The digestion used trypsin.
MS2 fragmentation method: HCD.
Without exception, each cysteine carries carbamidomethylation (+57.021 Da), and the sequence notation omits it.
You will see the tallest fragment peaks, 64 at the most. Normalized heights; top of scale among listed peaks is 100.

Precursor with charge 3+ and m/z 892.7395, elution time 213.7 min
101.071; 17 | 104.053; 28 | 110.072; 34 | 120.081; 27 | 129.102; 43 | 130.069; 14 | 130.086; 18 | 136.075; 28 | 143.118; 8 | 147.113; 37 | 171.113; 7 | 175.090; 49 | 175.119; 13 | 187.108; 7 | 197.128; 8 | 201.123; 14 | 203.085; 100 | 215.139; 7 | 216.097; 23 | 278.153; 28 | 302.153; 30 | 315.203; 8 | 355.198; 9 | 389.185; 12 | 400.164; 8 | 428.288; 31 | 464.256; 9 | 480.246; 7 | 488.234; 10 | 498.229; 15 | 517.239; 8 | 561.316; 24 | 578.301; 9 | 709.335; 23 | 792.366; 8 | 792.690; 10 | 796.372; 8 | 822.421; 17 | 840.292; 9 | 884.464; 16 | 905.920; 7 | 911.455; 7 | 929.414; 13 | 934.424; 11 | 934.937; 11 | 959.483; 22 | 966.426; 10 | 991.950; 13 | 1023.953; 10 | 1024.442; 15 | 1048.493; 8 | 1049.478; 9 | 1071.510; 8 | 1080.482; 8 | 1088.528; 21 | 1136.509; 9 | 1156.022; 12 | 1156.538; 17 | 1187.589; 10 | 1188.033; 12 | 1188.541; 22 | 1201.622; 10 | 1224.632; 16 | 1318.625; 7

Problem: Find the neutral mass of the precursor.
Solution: The calculation (m/z − 1.00728) × 3 returns 2675.197 Da.

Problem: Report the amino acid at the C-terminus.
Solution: K, lysine.

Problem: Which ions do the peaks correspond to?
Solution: 101.071 immonium Q, 104.053 immonium M, 110.072 immonium H, 129.102 y1-H2O, 130.086 y1-NH3, 143.118 int AV-CO, 147.113 y1, 171.113 int AV, 175.090 a2, 187.108 int VS, 203.085 b2, 216.097 int SQ, 278.153 y2, 302.153 b3, 389.185 b4, 464.256 y4, 480.246 y8²⁺, 517.239 b5, 578.301 y5, 709.335 y6, 822.421 y7, 929.414 y16-NH3²⁺, 959.483 y8, 966.426 y17²⁺, 991.950 y18-CH4SO²⁺, 1023.953 y18²⁺, 1048.493 y19-CH4SO²⁺, 1071.510 y9-NH3, 1080.482 y19²⁺, 1088.528 y9, 1187.589 y10, 1188.033 y21²⁺, 1188.541 y21²⁺ M+1, 1318.625 y11

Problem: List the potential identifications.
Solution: MAVSQIDGHM[+15.9949]SGQMVEHLMNSVMK (prob. 90%) / MAVSQIDGHMSGQM[+15.9949]VEHLMNSVMK (prob. 5%)
Too few site-determining ions to place the modification firmly.